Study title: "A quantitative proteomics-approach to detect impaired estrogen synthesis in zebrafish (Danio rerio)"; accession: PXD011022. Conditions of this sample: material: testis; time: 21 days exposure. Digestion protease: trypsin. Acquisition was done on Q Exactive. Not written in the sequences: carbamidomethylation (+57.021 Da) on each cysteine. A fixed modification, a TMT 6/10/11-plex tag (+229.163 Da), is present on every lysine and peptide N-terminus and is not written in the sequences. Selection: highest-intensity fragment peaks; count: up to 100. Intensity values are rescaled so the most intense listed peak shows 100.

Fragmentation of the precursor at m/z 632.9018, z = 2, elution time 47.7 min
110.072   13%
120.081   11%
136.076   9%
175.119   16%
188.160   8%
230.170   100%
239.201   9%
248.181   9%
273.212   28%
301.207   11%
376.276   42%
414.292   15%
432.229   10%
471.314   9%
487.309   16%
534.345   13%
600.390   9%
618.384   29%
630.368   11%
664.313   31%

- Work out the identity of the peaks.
  376.276 y1 +K, 534.345 y3 +AS, 301.207 b1 +A, 414.292 b2 +L, 471.314 b3 +G, 618.384 b4 +F, 273.212 a1, 120.081 imm. F, 230.170 whole tag

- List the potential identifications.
  ALGFIASK [confident, 99%]

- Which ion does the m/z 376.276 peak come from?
  mz=376.276; ion=y1; description=the last residue (K), charge 1+

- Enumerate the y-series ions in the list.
  y1 and y3.